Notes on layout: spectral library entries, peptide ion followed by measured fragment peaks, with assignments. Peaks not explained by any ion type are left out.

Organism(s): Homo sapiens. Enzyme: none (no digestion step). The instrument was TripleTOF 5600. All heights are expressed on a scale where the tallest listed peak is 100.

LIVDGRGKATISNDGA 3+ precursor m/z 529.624
1586.862,39 [precursor]
1497.820,19 [b15]
1473.784,14 [y15]
1455.772,6 [y15-H2O]
1440.783,29 [b14]
1360.690,100 [y14]
1342.677,29 [y14-H2O]
1261.611,10 [y13]
1243.603,4 [y13-H2O]
1146.596,10 [y12]
1128.587,5 [y12-H2O]
672.342,3 [y14-NH3 2+]
663.386,4 [b13 2+]
463.178,3 [y5]
445.170,3 [y5-H2O]
399.246,2 [internal-GRGK]
317.108,4 [internal-SND]
262.104,3 [y3]
244.093,3 [y3-H2O]
230.076,2 [internal-ND]
227.176,25 [b2]
202.082,3 [internal-SN]
199.180,52 [a2]
173.056,3 [internal-DG]
147.077,7 [y2]
ID confidence: almost certain